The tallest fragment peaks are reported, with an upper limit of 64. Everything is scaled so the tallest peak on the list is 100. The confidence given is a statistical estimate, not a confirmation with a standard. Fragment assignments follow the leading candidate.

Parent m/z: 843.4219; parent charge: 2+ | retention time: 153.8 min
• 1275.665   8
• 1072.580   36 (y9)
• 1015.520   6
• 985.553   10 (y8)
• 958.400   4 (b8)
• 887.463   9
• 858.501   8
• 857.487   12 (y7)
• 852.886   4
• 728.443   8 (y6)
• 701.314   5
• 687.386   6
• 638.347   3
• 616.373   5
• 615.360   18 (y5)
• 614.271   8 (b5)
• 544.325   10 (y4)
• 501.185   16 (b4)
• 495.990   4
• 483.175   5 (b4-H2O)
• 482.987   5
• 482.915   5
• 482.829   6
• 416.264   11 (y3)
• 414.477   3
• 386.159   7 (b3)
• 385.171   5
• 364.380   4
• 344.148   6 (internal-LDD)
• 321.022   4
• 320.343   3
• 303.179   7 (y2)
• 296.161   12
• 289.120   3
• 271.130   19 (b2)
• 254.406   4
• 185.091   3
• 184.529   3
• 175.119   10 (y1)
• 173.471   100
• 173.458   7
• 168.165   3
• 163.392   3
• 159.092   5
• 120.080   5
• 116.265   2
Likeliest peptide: [Formyl]-ELDDISQEIAQLQR
Estimated probability: 0.90
Formula: C70H116N20O28
Precursor mass error: +1.5 ppm
Bonds covered: 12 of 13
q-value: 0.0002
Protein's organism: Homo sapiens
Precursor neutral mass: 1684.829 Da

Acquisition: Taxon: Homo sapiens. The sample: material: immortalized podocytes, streptavidin pulldown; treatment: BioID bait Cdc42; genotype: wild type. Cleaved with trypsin. Instrument of acquisition: Orbitrap Fusion.